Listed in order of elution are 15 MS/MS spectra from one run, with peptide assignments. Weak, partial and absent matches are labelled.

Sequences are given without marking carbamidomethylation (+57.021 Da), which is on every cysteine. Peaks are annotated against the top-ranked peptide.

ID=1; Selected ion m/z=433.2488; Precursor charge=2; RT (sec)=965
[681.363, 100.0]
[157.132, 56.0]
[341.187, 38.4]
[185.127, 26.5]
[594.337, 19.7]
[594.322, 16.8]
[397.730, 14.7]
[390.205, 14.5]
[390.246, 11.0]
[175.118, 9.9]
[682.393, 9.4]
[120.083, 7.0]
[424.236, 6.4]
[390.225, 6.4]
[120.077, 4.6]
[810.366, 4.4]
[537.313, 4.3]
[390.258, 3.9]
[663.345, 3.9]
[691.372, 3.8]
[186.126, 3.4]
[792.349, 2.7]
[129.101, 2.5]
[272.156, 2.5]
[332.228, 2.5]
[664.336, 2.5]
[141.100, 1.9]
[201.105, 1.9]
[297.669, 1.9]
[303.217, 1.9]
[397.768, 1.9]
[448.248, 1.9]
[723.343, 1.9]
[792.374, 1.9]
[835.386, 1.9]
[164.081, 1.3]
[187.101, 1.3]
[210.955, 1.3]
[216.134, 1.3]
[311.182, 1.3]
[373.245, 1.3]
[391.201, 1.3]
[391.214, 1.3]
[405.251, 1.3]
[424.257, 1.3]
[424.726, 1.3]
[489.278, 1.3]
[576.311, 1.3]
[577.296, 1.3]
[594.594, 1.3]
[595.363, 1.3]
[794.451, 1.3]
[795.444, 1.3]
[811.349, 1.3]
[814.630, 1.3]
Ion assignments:
| m/z | ion |
|---|---|
| 175.12 | y1 |
| 303.22 | y2 |
| 390.25 | y3 |
| 537.31 | y4 |
| 594.34 | y5 |
| 297.67 | y5(2+) |
| 681.36 | y6 |
| 341.19 | y6(2+) |
| 794.45 | y7 |
| 397.73 | y7(2+) |
| 185.13 | b2 |
| 272.16 | b3 |
| 691.37 | b7 |
| 576.31 | y5-H2O |
| 577.30 | y5-NH3 |
| 663.35 | y6-H2O |
| 664.34 | y6-NH3 |
| 157.13 | a2 |
| 424.24 | precursor-H2O(2+) |
| 424.73 | precursor-NH3(2+) |
| 216.13 | int SK |
| 120.08 | immonium F |
| 795.44 | y7 M+1 |
Proposed sequence: ALSGFSKR (almost certain)
Molecular formula: C38H64N12O11 | Monoisotopic mass: 864.4818 Da | Precursor error: +1.5 ppm | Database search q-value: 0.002
Looks chimeric with: NVIHGSDSVGSAR [z=3] - y4 390.21, y5 489.28, b7 723.34, b8 810.37, y9 835.39

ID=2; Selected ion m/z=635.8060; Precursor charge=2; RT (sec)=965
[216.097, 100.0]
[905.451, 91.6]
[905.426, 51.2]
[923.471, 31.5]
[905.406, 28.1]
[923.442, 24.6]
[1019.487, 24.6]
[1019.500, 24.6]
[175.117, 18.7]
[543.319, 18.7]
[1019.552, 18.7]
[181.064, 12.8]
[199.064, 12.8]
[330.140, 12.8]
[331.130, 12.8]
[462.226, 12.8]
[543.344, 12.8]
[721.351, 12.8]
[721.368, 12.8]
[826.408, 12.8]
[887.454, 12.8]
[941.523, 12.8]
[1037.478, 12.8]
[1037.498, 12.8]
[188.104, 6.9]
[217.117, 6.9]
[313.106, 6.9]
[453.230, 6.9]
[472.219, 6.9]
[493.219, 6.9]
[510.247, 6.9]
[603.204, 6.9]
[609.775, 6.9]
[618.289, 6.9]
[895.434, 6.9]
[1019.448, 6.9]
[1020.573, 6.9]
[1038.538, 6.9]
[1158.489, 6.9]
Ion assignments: none
Proposed sequence: none found

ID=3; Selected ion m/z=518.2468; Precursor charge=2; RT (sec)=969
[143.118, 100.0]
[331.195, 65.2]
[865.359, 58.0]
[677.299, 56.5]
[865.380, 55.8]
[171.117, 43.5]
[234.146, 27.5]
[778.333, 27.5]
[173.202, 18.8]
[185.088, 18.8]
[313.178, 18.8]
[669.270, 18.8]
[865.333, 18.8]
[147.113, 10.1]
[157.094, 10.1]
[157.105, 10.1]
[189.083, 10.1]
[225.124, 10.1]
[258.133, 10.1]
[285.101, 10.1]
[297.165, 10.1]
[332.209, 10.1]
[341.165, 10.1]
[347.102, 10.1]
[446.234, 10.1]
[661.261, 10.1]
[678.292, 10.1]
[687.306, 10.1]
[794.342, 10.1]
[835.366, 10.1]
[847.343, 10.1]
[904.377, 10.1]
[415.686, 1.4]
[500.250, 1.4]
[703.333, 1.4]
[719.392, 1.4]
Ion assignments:
| m/z | ion |
|---|---|
| 147.11 | y1 |
| 234.15 | y2 |
| 331.20 | y3 |
| 446.23 | y4 |
| 677.30 | y6 |
| 778.33 | y7 |
| 865.38 | y8 |
| 171.12 | b2 |
| 313.18 | y3-H2O |
| 500.25 | y5-NH3 |
| 847.34 | y8-H2O |
| 687.31 | b7-H2O |
| 143.12 | a2 |
| 347.10 | int CAD |
| 678.29 | y6 M+1 |
Proposed sequence: GLSTCADPSK (highly likely)
Molecular formula: C41H70N12O17S | Monoisotopic mass: 1034.4703 Da | Precursor error: +8.5 ppm | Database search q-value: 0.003

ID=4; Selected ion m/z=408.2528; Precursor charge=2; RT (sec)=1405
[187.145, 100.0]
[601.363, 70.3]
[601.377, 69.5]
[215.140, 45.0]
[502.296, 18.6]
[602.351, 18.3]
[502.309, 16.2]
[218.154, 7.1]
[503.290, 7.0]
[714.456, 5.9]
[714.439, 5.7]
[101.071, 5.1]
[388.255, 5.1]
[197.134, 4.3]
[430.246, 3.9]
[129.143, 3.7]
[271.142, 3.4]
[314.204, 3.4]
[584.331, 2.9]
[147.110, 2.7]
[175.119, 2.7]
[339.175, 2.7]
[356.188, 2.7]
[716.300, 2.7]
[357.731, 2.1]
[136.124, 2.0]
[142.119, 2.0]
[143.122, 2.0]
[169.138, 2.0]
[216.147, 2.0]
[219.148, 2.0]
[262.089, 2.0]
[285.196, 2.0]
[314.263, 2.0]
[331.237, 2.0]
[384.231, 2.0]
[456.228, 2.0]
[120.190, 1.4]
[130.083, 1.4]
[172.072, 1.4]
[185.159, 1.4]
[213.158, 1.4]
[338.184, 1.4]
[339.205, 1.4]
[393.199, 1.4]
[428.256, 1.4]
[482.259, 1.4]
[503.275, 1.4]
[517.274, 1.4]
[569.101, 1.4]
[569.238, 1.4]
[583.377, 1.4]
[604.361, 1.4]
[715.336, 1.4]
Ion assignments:
| m/z | ion |
|---|---|
| 147.11 | y1 |
| 218.15 | y2 |
| 331.24 | y3 |
| 388.26 | y4 |
| 502.30 | y5 |
| 601.36 | y6 |
| 714.46 | y7 |
| 357.73 | y7(2+) |
| 215.14 | b2 |
| 314.20 | b3 |
| 428.26 | b4 |
| 130.08 | y1-NH3 |
| 584.33 | y6-NH3 |
| 197.13 | b2-H2O |
| 187.15 | a2 |
| 172.07 | int NG |
| 213.16 | int LV |
| 271.14 | int VNG |
| 356.19 | int NGLA |
| 384.23 | int LVNG |
| 216.15 | b2 M+1 |
Proposed sequence: TLVNGLAK (highly likely)
Molecular formula: C36H66N10O11 | Monoisotopic mass: 814.4913 Da | Precursor error: -0.3 ppm | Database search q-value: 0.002

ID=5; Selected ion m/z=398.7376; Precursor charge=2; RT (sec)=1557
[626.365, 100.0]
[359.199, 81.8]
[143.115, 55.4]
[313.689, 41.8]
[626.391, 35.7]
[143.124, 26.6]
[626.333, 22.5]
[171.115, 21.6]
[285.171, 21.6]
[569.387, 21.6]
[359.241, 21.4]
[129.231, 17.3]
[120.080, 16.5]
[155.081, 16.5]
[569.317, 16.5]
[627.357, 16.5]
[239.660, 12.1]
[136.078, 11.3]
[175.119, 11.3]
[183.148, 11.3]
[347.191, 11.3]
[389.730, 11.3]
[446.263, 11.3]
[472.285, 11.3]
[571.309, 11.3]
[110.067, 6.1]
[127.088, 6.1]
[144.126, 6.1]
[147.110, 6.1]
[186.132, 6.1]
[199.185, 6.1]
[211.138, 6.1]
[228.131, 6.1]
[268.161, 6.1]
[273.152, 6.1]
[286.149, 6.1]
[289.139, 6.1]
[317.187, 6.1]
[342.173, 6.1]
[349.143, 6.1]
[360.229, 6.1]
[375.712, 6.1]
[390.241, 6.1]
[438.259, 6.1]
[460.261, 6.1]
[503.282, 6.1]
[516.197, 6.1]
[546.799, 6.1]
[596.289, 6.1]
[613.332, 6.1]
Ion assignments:
| m/z | ion |
|---|---|
| 175.12 | y1 |
| 359.20 | y3 |
| 472.29 | y4 |
| 569.32 | y5 |
| 285.17 | y5(2+) |
| 626.37 | y6 |
| 313.69 | y6(2+) |
| 171.12 | b2 |
| 228.13 | b3 |
| 438.26 | b5 |
| 342.17 | y3-NH3 |
| 143.12 | a2 |
| 389.73 | precursor-H2O(2+) |
| 127.09 | int GP-CO |
| 155.08 | int GP |
| 268.16 | int LGP |
| 627.36 | y6 M+1 |
Proposed sequence: GLGPIPSR (more likely than not)

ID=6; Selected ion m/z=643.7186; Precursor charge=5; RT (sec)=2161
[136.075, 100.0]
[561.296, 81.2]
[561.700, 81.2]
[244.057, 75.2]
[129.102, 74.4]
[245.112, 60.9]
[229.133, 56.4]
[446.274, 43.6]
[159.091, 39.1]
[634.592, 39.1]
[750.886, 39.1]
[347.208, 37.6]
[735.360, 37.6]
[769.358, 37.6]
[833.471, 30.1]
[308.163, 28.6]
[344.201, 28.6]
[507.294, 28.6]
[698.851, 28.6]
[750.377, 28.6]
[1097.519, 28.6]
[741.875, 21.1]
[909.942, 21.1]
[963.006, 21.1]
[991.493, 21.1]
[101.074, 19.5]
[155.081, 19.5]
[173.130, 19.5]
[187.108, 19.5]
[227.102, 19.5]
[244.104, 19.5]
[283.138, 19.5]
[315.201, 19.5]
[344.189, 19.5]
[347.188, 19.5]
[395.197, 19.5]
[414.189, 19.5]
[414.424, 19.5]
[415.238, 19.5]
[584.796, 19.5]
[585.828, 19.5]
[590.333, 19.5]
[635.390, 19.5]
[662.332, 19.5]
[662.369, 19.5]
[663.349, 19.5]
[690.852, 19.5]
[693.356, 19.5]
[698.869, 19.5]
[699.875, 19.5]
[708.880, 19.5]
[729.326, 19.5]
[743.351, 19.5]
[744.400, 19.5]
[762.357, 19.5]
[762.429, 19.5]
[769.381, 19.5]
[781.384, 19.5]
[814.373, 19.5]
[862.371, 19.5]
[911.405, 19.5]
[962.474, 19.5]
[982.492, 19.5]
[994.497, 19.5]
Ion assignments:
| m/z | ion |
|---|---|
| 347.21 | y3 |
| 446.27 | y4 |
| 561.30 | y5 |
| 781.38 | y7 |
| 769.36 | y13(2+) |
| 590.33 | b5 |
| 982.49 | b9 |
| 584.80 | b10(2+) |
| 769.38 | b20(3+) |
| 229.13 | y2-NH3 |
| 994.50 | b18-NH3(2+) |
| 283.14 | int QPG |
| 735.36 | int PSHWVQ |
| 136.08 | immonium Y |
| 159.09 | immonium W |
Proposed sequence: LKANYAPSHWVQPGQGNRWDQGYDVTAR (highly likely)
Molecular formula: C143H208N44O42 | Monoisotopic mass: 3213.5493 Da | Precursor error: +2.3 ppm | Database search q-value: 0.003

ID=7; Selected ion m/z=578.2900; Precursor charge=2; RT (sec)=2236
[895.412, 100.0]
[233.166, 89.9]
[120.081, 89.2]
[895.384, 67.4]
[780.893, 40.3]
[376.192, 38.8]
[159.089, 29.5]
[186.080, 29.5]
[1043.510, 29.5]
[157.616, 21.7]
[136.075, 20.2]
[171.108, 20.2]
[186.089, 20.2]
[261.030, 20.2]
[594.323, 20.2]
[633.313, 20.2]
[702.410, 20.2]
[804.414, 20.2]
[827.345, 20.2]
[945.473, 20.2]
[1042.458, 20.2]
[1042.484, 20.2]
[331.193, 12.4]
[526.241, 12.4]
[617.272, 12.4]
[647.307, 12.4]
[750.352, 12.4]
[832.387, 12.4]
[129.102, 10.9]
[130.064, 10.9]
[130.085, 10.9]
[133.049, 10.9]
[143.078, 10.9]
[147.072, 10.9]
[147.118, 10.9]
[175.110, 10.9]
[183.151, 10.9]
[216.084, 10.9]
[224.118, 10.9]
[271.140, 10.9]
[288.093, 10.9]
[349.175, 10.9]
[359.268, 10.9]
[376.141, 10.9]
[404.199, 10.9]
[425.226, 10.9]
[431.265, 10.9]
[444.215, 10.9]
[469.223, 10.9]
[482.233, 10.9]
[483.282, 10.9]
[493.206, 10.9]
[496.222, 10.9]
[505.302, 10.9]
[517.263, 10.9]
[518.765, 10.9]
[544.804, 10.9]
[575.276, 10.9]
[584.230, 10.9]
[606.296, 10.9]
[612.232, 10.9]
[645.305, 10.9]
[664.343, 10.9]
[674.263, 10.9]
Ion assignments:
| m/z | ion |
|---|---|
| 147.12 | y1 |
| 431.27 | y4 |
| 594.32 | y5 |
| 895.41 | y8 |
| 1042.48 | y9 |
| 376.19 | b3 |
| 129.10 | y1-H2O |
| 130.09 | y1-NH3 |
| 233.17 | a2 |
| 120.08 | immonium F |
| 136.08 | immonium Y |
Proposed sequence: LFDADYGNLK (highly likely)
Molecular formula: C53H78N12O17 | Monoisotopic mass: 1154.5608 Da | Precursor error: +4.0 ppm | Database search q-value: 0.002

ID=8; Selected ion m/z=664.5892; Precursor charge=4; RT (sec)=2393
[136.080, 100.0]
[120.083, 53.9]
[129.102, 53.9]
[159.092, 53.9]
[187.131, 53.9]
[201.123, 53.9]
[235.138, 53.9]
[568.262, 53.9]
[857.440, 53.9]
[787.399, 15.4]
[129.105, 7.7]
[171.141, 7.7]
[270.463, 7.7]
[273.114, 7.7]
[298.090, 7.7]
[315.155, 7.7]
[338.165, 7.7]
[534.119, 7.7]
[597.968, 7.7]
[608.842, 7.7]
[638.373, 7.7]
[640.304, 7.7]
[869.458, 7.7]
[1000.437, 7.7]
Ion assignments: none
Proposed sequence: none found

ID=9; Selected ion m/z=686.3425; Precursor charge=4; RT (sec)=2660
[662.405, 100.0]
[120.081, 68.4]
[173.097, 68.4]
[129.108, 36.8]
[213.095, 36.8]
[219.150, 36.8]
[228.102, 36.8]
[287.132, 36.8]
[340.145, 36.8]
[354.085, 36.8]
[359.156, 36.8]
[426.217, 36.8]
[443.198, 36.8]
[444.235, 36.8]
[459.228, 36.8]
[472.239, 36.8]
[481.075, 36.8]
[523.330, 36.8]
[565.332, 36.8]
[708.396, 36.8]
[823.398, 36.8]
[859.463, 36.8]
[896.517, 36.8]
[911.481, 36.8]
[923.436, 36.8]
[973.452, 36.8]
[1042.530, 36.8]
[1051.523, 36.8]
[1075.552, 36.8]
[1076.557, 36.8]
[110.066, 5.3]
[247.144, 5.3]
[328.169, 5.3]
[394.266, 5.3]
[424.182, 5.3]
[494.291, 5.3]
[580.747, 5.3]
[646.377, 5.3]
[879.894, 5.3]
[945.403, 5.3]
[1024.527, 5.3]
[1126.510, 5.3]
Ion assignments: none
Proposed sequence: no confident match

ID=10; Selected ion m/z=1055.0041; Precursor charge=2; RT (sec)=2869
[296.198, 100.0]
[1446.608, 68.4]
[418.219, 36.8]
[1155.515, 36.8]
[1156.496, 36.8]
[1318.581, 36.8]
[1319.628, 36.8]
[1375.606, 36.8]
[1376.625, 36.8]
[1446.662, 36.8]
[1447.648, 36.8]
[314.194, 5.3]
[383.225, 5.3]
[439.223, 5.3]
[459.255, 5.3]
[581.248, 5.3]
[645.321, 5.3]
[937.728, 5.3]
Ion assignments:
| m/z | ion |
|---|---|
| 418.22 | y3 |
| 581.25 | y4 |
| 1155.52 | y9 |
| 1318.58 | y10 |
| 1375.61 | y11 |
| 1446.61 | y12 |
| 296.20 | b3-H2O |
| 459.26 | b4-H2O |
| 1376.63 | y11 M+1 |
Proposed sequence: VLTYSVAGYNSPFEYENR (highly likely)
Molecular formula: C96H137N23O31 | Monoisotopic mass: 2107.9851 Da | Precursor error: +4.1 ppm | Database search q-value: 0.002

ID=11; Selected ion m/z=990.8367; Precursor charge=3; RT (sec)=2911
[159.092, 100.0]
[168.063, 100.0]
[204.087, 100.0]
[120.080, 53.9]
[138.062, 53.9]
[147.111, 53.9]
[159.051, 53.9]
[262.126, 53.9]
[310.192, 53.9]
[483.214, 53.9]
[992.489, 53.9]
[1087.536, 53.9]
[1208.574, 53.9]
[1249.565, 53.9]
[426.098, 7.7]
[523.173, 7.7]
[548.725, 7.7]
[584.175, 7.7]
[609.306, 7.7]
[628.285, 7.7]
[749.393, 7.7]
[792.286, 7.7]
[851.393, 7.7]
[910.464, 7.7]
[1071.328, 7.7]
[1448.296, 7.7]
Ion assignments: none
Proposed sequence: no reliable match

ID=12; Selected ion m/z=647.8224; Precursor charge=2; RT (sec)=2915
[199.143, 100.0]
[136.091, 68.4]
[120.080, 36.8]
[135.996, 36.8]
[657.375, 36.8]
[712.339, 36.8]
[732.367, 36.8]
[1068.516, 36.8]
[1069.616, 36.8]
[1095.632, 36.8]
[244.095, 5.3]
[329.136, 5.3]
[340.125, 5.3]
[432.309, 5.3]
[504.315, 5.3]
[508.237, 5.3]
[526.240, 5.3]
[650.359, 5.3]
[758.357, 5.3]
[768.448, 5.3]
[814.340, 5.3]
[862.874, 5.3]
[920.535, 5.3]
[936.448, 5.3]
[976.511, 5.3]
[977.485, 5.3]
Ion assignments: none
Proposed sequence: none found

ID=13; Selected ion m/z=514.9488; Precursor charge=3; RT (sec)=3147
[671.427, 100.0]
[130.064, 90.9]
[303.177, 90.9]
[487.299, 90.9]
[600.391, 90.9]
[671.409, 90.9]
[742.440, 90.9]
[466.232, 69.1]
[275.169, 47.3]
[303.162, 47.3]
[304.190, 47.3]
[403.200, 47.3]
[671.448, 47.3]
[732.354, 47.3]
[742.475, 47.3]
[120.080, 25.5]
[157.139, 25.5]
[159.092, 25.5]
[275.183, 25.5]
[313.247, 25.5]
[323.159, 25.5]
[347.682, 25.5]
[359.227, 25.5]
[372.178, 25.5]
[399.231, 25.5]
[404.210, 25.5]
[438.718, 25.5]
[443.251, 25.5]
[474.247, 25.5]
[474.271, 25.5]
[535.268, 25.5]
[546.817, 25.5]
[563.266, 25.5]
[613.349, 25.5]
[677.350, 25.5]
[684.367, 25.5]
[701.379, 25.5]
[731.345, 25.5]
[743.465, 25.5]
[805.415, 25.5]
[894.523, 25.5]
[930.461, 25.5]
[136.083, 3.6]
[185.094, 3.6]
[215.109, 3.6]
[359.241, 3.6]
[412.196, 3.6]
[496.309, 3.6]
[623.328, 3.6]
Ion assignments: none
Proposed sequence: no reliable match

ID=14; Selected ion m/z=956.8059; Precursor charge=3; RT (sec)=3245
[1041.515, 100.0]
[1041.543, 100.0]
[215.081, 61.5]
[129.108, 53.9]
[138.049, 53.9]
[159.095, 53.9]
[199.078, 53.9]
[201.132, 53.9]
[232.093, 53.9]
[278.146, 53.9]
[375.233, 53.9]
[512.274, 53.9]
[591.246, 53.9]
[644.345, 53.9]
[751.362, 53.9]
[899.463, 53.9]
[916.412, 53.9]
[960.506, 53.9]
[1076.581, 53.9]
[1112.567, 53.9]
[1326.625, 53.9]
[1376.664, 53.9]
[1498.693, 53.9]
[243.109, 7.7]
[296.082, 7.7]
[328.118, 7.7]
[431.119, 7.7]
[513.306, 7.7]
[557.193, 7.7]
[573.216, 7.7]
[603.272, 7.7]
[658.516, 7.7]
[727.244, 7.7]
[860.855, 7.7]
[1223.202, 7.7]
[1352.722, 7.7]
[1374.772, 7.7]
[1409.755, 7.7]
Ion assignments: none
Proposed sequence: no reliable match

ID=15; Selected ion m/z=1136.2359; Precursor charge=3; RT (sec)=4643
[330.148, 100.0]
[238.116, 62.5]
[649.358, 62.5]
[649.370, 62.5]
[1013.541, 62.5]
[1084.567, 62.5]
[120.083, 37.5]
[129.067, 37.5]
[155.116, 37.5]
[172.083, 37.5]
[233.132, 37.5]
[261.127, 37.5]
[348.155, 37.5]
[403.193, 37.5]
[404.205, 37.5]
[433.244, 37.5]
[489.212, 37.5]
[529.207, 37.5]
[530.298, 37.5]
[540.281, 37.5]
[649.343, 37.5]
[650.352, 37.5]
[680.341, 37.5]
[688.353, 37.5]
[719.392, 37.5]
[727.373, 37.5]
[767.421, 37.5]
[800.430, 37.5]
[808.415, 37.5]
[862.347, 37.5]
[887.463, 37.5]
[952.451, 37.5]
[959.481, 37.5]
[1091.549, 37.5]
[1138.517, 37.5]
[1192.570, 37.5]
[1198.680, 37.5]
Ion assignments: none
Proposed sequence: no reliable match

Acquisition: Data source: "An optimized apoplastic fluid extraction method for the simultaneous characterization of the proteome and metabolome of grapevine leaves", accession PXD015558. The sample was prepared from Vitis vinifera. The study optimises a vacuum-infiltration-centrifugation method to extract apoplastic fluid from grapevine leaves for simultaneous proteome and metabolome profiling. Two cultivars, Trincadeira and Regent, were sampled from clonal plants. Proteins were fractionated by 1D gel and digested in-gel. Experimental condition: material: leaf apoplastic fluid; extract: apoplastic proteins, methanol/ammonium acetate precipitated, in-gel trypsin digest. Enzymatic digestion was performed using trypsin. The data come from TripleTOF 6600.